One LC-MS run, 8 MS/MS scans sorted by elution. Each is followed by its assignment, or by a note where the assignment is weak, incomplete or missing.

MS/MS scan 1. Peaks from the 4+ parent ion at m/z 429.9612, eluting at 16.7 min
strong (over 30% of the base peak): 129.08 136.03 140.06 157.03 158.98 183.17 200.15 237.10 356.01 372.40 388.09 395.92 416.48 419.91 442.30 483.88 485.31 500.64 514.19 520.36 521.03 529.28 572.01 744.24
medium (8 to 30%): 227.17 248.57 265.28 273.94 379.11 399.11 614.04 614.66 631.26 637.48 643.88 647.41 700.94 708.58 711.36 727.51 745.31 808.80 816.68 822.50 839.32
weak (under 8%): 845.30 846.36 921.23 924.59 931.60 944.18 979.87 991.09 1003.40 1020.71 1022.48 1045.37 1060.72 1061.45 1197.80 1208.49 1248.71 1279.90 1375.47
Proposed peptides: not identified

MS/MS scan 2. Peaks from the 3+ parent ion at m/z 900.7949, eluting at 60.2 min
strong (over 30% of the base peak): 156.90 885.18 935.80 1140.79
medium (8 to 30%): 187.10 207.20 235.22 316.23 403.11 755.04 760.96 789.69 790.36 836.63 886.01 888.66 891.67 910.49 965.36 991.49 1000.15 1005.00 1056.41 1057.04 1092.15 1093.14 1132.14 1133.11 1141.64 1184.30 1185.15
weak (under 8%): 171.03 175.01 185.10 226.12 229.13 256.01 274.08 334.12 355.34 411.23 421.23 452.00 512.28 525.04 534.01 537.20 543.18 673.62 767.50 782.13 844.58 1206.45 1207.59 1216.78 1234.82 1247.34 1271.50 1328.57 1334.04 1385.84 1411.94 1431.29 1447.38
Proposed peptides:
* FSVSPALETPGPPARAPDARPAGPVEN: 0.90
Interpreted peaks:
910.49 → y(9)
836.63 → y(17)^2+
885.18 → y(18)^2+
935.80 → y(19)^2+
1000.15 → y(20)^2+
1056.41 → y(21)^2+
1092.15 → y(22)^2+
1140.79 → y(23)^2+
760.96 → y(23)^3+
1184.30 → y(24)^2+
235.22 → b(2)
334.12 → b(3)
421.23 → b(4)
790.36 → b(16)^2+
316.23 → b(3)-18
403.11 → b(4)-18
207.20 → a(2)
991.49 → y(20)-17^2+ or y(20)-18^2+

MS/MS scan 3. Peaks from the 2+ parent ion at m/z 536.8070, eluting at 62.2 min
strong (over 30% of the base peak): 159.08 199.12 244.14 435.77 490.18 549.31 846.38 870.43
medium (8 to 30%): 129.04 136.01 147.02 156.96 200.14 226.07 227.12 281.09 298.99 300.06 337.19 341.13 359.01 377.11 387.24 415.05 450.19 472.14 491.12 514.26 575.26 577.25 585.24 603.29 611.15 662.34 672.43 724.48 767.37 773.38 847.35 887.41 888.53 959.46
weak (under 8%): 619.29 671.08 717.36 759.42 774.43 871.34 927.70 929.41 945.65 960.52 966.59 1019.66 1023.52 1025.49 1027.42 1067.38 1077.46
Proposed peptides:
* ILSCGELIPK: 0.90
Interpreted peaks:
147.02 → y(1)
244.14 → y(2)
759.42 → y(7)
846.38 → y(8)
959.46 → y(9)
227.12 → b(2)
603.29 → b(6)
129.04 → y(1)-18
226.07 → y(2)-18
585.24 → b(6)-18
199.12 → a(2)
575.26 → a(6)
847.35 → y(8) 13C
960.52 → y(9) 13C

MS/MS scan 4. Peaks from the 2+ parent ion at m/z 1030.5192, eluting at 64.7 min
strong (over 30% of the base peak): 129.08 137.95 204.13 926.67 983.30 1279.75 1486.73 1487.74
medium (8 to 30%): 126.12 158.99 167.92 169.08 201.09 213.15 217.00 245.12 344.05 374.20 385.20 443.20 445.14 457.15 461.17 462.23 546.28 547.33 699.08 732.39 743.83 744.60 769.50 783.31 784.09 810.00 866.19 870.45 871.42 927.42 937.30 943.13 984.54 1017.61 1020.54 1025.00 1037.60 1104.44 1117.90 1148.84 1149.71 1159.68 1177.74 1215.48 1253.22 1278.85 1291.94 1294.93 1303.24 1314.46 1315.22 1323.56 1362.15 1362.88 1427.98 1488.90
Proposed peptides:
* LMETVPTEGIQEQAALSSR: 0.75
* something else: 0.25
Interpreted peaks:
732.39 → y(7)
1159.68 → y(11)
1486.73 → y(14)
743.83 → y(14)^2+
245.12 → b(2)
374.20 → b(3)
445.14 → y(4)-17
457.15 → b(4)-18
217.00 → a(2)
546.28 → a(5)
1487.74 → y(14) 13C

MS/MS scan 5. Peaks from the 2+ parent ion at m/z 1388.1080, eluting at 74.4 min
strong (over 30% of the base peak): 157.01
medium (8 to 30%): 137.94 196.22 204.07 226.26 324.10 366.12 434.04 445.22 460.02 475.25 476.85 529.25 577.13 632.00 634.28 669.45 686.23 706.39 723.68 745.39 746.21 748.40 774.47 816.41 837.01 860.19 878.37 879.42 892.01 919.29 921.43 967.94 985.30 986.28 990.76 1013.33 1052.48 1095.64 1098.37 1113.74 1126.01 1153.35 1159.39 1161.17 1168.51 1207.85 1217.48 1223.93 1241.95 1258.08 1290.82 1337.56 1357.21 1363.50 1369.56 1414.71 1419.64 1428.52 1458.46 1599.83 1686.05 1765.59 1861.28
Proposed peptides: unassigned

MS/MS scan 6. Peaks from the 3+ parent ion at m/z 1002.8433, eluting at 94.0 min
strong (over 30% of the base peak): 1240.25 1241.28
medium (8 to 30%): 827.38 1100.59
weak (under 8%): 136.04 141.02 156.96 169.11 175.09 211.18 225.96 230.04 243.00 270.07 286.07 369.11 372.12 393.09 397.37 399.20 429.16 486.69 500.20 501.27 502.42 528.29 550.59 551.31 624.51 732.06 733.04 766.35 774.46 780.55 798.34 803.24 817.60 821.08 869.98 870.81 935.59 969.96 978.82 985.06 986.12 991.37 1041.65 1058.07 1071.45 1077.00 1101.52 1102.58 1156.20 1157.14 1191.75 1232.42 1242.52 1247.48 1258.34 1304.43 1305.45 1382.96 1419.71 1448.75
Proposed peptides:
* LEEGVPAGTALTTFSAVDPDRFMQQAVR: 0.90
Interpreted peaks:
175.09 → y(1)
1247.48 → y(10)
985.06 → y(17)^2+
1041.65 → y(18)^2+
1077.00 → y(19)^2+
1156.20 → y(21)^2+
1191.75 → y(22)^2+
1240.25 → y(23)^2+
827.38 → y(23)^3+
243.00 → b(2)
372.12 → b(3)
429.16 → b(4)
528.29 → b(5)
156.96 → y(1)-18

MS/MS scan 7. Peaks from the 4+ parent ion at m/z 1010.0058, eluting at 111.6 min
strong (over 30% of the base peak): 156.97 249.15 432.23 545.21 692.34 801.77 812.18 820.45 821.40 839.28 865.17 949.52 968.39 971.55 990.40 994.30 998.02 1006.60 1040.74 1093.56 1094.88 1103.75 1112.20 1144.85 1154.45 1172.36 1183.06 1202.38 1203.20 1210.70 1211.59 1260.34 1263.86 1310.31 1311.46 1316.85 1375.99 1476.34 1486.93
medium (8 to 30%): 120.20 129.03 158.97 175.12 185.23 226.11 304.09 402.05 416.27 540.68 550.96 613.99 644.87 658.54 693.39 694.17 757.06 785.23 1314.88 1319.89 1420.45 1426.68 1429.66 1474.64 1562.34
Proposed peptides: unknown

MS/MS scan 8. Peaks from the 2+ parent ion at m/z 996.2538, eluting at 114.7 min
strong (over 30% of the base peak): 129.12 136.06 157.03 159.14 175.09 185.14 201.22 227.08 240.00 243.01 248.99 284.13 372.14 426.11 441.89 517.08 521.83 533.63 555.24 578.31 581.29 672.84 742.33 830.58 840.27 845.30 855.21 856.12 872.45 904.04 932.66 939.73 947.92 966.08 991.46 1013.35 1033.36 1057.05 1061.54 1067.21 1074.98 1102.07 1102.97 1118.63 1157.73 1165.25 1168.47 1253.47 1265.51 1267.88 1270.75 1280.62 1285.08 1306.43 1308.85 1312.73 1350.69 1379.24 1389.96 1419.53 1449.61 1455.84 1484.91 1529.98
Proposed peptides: no peptide assigned

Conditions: The sample originates from Mus musculus. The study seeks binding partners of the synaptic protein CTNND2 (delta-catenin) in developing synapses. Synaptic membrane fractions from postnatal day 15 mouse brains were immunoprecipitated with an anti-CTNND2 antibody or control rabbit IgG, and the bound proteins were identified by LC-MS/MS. Sample details: strain: Swiss; material: brain synaptic membrane fraction; time: postnatal day 15. The protein sample was treated with trypsin for digestion. Instrument: Orbitrap Fusion, HCD. The fragment scans are low resolution (about ±0.5 m/z).